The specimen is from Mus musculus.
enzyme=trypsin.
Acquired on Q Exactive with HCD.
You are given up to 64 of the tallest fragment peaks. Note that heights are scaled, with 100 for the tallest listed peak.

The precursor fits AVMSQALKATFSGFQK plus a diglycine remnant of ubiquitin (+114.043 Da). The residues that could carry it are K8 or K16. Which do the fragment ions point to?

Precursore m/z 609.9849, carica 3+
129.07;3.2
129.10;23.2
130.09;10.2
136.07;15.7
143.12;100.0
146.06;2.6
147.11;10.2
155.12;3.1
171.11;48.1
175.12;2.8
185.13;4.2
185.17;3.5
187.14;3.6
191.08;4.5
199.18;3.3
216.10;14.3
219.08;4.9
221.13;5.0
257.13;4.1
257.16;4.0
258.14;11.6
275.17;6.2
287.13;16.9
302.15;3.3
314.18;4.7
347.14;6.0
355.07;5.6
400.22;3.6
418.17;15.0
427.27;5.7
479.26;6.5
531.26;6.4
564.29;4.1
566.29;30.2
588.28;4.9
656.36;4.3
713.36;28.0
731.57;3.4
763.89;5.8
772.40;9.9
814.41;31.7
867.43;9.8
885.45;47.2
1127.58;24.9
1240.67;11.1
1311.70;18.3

For y6 at 713.36, y7 at 814.41 and y8 at 885.45, K8 gives a match and placement on K16 gives none. The site is K8: AVMSQALK(+114.04)ATFSGFQK.

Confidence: 99%
Annotated peaks: 129.10 [y1-H2O]; 130.09 [y1-NH3]; 143.12 [a2]; 147.11 [y1]; 171.11 [b2]; 185.13 [int AL]; 191.08 [int MS-CO]; 216.10 [int SQ]; 219.08 [int MS]; 257.16 [y2-H2O]; 258.14 [y2-NH3]; 275.17 [y2]; 287.13 [int SQA]; 302.15 [b3]; 314.18 [int K(+114.04)A]; 347.14 [int MSQ]; 418.17 [int MSQA]; 427.27 [int ALK(+114.04)]; 479.26 [y4]; 564.29 [y9²⁺]; 566.29 [y5]; 588.28 [b6]; 656.36 [y11²⁺]; 713.36 [y6]; 814.41 [y7]; 867.43 [y8-H2O]; 885.45 [y8]; 1127.58 [y9]; 1240.67 [y10]; 1311.70 [y11]